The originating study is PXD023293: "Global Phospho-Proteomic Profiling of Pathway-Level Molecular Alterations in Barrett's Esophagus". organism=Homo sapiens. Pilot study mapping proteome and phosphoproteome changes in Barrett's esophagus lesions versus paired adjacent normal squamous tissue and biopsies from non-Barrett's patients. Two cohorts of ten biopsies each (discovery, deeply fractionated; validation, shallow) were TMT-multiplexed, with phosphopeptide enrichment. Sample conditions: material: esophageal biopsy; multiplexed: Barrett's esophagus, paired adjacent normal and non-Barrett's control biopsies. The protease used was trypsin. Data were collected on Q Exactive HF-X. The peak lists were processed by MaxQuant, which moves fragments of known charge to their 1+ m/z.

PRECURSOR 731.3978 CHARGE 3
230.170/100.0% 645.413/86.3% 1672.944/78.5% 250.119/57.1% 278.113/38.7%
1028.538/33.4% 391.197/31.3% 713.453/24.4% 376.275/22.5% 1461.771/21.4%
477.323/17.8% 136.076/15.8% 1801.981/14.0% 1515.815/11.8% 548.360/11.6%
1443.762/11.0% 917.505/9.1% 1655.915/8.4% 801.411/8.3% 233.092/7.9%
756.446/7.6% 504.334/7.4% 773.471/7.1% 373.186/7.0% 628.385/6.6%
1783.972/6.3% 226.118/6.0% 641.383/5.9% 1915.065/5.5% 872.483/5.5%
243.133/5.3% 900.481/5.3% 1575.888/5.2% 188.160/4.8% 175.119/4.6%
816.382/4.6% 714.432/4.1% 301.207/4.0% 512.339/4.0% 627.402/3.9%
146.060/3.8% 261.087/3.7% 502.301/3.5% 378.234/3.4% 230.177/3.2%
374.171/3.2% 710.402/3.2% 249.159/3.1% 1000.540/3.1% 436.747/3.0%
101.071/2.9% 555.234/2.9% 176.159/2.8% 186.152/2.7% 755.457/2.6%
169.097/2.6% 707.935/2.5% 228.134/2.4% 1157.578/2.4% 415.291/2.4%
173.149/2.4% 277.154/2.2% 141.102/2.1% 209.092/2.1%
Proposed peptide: NYLEPGK[+229.1629]EC[+57.0215]VQPATK[+229.1629]
Certainty: almost certain, 99%
Other candidates: nothing close
Modifications: a TMT 6/10/11-plex tag on K7, carbamidomethylation on C9 and a TMT 6/10/11-plex tag on K15
Calculated mass: 2191.1713 Da
Matched intensity: 75%
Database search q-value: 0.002
Precursor neutral mass: 2191.172 Da
Residues the ladder does not order: N1-Y2, G6-V10
Peaks accounted for: 376.275: y1, 477.323: y2, 548.360: y3, 645.413: y4, 773.471: y5, 1575.888: y10, 1672.944: y11, 1801.981: y12, 1915.065: y13, 278.113: b2, 391.197: b3, 627.402: y4-H2O, 628.385: y4-NH3, 755.457: y5-H2O, 756.446: y5-NH3, 378.234: y5-H2O 2+, 1655.915: y11-NH3, 1783.972: y12-H2O, 261.087: b2-NH3, 373.186: b3-H2O, 374.171: b3-NH3, 250.119: a2, 141.102: internal-PA-CO, 169.097: internal-PA, 226.118: internal-QP, 228.134: internal-VQ, 243.133: internal-LE, 249.159: internal-YL-CO, 277.154: internal-YL, 512.339: internal-PGK[+229.1629], 641.383: internal-EPGK[+229.1629], 801.411: internal-PGK[+229.1629]EC[+57.0215], 900.481: internal-PGK[+229.1629]EC[+57.0215]V, 101.071: immonium Q, 136.076: immonium Y, 230.170: intact tag